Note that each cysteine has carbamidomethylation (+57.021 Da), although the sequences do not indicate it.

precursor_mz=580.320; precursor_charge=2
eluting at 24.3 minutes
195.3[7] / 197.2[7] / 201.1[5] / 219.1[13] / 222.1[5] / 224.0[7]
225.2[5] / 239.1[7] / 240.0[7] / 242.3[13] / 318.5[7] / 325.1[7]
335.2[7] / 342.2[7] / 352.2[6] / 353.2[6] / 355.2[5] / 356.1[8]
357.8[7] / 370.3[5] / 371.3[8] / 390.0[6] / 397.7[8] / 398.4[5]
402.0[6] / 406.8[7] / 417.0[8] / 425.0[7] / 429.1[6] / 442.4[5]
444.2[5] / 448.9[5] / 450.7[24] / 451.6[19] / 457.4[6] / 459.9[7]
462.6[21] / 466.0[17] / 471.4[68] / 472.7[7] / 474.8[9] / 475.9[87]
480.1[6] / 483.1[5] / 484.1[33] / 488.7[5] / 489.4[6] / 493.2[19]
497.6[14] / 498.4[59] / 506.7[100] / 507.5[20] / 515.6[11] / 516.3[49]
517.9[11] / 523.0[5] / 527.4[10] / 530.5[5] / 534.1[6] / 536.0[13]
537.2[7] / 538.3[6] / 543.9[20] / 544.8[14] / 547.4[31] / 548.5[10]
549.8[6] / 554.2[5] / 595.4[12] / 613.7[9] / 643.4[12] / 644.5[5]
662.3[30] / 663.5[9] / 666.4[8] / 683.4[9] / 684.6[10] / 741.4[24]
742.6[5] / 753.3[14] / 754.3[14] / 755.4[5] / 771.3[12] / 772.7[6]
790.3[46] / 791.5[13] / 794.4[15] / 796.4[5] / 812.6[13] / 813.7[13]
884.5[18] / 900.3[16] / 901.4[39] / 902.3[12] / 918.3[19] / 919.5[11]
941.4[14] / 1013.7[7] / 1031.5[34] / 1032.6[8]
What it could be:
#1 KIQKDKAEAE	99%
Modifications: none | Chemical formula: C49H86N14O18 | Monoisotopic mass: 1158.6245 Da | Backbone bonds with an ion: 9 of 9 | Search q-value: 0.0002 | Protein match: Probable arginine--tRNA ligase, cytoplasmic (mrs1, O74781) | Location: 235-244 | Precursor neutral mass: 1158.625 Da
Matched peaks: 506.7: b9++ | 471.4: b8++ | 498.4: b4 | 516.3: y9++ | 790.3: y7 | 901.4: y8-NH3 | 1031.5: y9 | 547.4: y5 | 662.3: y6 | 741.4: b6 | 918.3: y8 | 794.4: b7-H2O | 941.4: b8 | 791.5: y7 iso1 | 812.6: b7 | 219.1: y2 | 902.3: y8-NH3 iso1 | 595.4: b5-H2O | 919.5: y8 iso1 | 548.5: y5 iso1 | 663.5: y6 iso1 | 1032.6: y9 iso1 | 342.2: a3 | 352.2: b3-H2O | 201.1: y2-H2O | 742.6: b6 iso1 | 370.3: b3

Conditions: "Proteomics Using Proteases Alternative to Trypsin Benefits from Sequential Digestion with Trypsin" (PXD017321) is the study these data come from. In terms of species, the sample is from Schizosaccharomyces pombe OY26. Sample details: strain: oy26; material: whole cell lysate; extract: in-gel digest with GluC. The digestion used Glu-C. MS2 spectra: CID, acquired on LTQ Orbitrap Elite. Fragment m/z values are accurate only to about 0.5.